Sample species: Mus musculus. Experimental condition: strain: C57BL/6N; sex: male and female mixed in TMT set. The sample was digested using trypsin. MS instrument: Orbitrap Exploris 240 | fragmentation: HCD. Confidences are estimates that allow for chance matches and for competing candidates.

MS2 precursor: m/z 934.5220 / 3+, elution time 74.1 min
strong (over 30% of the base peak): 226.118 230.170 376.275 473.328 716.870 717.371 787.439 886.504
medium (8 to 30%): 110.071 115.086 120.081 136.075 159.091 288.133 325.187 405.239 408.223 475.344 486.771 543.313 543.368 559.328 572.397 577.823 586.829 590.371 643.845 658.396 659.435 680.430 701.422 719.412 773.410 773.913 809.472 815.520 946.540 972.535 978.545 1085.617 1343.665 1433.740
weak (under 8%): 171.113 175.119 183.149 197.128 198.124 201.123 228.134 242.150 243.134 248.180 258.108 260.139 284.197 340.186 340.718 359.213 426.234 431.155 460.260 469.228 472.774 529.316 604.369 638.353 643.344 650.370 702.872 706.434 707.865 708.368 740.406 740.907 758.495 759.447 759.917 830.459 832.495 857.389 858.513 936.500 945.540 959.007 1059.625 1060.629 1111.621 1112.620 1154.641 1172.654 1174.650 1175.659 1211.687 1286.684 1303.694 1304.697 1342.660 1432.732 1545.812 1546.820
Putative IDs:
1. (tmt)-LSLHEYLSMELLQEAGVSVPK(tmt) | 99%
Monoisotopic mass: 2800.5450 Da; Matched intensity: 52%; Bonds covered: 15 of 20; Species: Mus musculus; Observed mass: 2800.544 Da; Stretches of unproven order: L1-L3, L12-A15
Annotated peaks:
473.328 y2+
717.371 b10++ isotope
716.870 b10++
376.275 y1+
230.170 tag ion
486.771 b6++
577.823 b8-H2O++
586.829 b8++
405.239 b5++
543.313 b7++
773.913 b11++ isotope
659.435 y4+
110.071 Imm-H
815.520 y6+
773.410 b11++
809.472 b5+
1085.617 b7+
136.075 Imm-Y
680.430 b4+
972.535 b6+
572.397 y3+
643.845 b9-H2O++ isotope
1433.740 b10+ isotope
543.368 b3+
1304.697 b9+ isotope
1432.732 b10+
643.344 b9-H2O++
258.108 int(EAG)
1172.654 b8+
340.718 b4++
1546.820 b11+ isotope
1545.812 b11+
758.495 y5+
1303.694 b9+
1154.641 b8-H2O+
708.368 b10-H2O++ isotope
707.865 b10-H2O++
228.134 int(AGV)